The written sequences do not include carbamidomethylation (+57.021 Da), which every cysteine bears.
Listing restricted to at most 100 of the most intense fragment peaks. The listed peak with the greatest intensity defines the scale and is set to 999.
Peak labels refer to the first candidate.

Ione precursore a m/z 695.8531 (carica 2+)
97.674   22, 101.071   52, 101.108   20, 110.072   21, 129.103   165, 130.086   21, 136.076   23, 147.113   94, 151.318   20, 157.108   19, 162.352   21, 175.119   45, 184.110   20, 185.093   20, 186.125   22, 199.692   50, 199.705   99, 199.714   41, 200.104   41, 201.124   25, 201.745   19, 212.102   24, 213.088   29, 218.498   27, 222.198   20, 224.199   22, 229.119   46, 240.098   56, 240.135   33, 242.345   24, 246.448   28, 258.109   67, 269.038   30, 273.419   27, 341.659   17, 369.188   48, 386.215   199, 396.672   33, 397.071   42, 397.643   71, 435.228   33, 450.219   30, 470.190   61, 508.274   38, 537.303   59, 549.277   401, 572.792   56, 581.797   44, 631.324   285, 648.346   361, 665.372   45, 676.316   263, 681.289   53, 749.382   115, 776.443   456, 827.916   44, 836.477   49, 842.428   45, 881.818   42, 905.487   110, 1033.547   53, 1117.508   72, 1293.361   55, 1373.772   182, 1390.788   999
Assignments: y1 +R 175.119 | y3 +PN 386.215 | y4 +Y 549.277 | y5 +V 648.346 | y6 +K 776.443 | y7 +E 905.487 | y8 +Q 1033.547 | y9++ +E 581.797 | b2 +LD 229.119 | b7 842.428 | y1-H2O 157.108 | y3-NH3 369.188 | y5-NH3 631.324 | y8-H2O++ 508.274 | y9-H2O++ 572.792 | a2 201.124 | imm. Q 101.071 | imm. K 101.108 | imm. Y 136.076
Candidate peptides: {"LDEQEKVYPNR": "99%"}
Elemental formula: C60H95N17O21
Precursor error: +2.0 ppm
Intensity explained: 41%
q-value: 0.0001
Stretches of unproven order: L1-D2, P9-N10

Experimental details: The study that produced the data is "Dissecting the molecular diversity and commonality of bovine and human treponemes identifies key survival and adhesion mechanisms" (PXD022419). Sample details: organism: Treponema phagedenis; material: cell pellet. For digestion, trypsin was used. Source instrument: Q Exactive.